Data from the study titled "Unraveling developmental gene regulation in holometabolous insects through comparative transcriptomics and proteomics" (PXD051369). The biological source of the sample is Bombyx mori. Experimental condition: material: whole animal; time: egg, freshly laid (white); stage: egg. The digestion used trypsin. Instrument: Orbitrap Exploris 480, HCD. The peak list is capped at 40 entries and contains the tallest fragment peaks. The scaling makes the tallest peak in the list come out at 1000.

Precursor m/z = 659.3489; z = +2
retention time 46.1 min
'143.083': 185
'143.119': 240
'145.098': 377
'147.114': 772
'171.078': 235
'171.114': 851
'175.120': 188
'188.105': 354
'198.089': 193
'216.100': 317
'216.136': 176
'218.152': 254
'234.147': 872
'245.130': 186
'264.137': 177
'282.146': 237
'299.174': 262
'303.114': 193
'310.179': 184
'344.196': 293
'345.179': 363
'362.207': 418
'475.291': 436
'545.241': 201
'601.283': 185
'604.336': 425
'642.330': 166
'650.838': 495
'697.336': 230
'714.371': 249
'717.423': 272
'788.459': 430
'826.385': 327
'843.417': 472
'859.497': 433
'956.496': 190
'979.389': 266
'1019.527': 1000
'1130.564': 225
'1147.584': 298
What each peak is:
- y1 +K, 147.114
- y2 +S, 234.147
- y3 +Q, 362.207
- y4 +I, 475.291
- y5 +E, 604.336
- y6 +I, 717.423
- y7 +A, 788.459
- y8 +A, 859.497
- y9 +C(cam), 1019.527
- y10 +Q, 1147.584
- b1 +(ac)-K, 171.114
- b2 +Q, 299.174
- b5 +C(cam)AA, 601.283
- b6 +I, 714.371
- b7 +E, 843.417
- b8 +I, 956.496
- y2-H2O, 216.136
- y3-H2O, 344.196
- y3-NH3, 345.179
- y10-NH3, 1130.564
- b2-NH3, 282.146
- b6-NH3, 697.336
- b7-NH3, 826.385
- a1, 143.119
- parent-NH3++, 650.838
- internal-AA, 143.083
- internal-QS-CO, 188.105
- internal-QS-H2O, 198.089
- internal-QS, 216.100
- internal-C(cam)AA, 303.114
Top candidate: (ac)-KQC(cam)AAIEIQSK, probability 0.90
Elemental formula: C55H96N16O19S
Monoisotopic mass: 1316.6758 Da
Precursor mass error: +5.6 ppm
Bonds covered: 10 of 10
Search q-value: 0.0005
Order not shown by the fragments: none